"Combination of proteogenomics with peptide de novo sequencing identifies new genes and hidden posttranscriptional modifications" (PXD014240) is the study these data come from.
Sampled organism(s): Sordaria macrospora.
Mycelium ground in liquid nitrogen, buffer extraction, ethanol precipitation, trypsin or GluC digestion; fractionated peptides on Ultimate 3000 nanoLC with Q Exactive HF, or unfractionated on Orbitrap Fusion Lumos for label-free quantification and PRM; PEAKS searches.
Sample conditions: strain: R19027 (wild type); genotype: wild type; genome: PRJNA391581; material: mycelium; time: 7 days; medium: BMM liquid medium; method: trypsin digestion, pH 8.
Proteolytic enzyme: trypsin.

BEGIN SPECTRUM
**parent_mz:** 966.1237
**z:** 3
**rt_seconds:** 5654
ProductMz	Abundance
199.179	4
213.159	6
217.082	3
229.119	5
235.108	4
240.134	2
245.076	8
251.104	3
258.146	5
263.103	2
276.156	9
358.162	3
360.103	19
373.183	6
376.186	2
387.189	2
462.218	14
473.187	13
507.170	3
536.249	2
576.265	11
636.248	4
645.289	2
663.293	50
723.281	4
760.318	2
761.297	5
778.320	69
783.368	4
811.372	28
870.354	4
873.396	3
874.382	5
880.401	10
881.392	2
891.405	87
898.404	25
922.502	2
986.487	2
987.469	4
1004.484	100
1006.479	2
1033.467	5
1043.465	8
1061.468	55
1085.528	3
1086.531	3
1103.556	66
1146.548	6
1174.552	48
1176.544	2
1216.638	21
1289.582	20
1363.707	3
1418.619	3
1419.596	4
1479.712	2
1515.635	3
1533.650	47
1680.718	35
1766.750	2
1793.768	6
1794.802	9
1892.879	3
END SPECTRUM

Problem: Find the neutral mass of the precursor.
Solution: Multiplying (m/z − 1.00728) by 3 gives a neutral mass of 2895.349 Da.

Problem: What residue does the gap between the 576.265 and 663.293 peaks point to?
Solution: Gap 87.028: serine (S), residue mass 87.032.

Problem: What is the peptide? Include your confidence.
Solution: RTDYQFSYIDEDFLVLIDSNGEEK (confidence 99%)

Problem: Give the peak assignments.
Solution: 1004.484 [y9], 891.405 [y8], 778.320 [y7], 1103.556 [y10], 1061.468 [b8], 663.293 [y6], 1174.552 [b9], 1533.650 [b12], 1680.718 [b13], 811.372 [b6], 898.404 [b7], 1216.638 [y11], 1289.582 [b10], 360.103 [int(DED)], 462.218 [y4], 473.187 [int(IDED)], 576.265 [y5], 880.401 [b7-H2O], 276.156 [y2], 1043.465 [b8-H2O], 245.076 [int(DE)], 213.159 [int(LV)], 373.183 [b3], 761.297 [y7-NH3], 258.146 [y2-H2O], 229.119 [int(ID)], 874.382 [y8-NH3], 1033.467 [a8], 987.469 [y9-NH3], 235.108 [int(FS)], 1418.619 [b11], 507.170 [int(DEDF)], 873.396 [y8-H2O], 1086.531 [y10-NH3], 217.082 [int(TD)], 1515.635 [b12-H2O], 251.104 [int(SY)], 1892.879 [b15], 1363.707 [y12], 358.162 [int(IDE)], 536.249 [b4], 986.487 [y9-H2O], 645.289 [b10^2], 263.103 [int(DF)], 387.189 [y3-H2O], 376.186 [int(DFL)]

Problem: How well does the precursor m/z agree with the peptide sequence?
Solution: Error +1.5 ppm vs. calculated m/z 966.1223.

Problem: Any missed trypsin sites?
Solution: 1 left uncut: after R1.

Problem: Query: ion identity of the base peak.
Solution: The signal at m/z 1004.484 is annotated y9: the last 9 residues (LIDSNGEEK), charge 1+.

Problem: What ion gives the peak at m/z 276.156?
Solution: m/z: 276.156 | Ion: y2 | Description: the last 2 residues (EK), charge 1+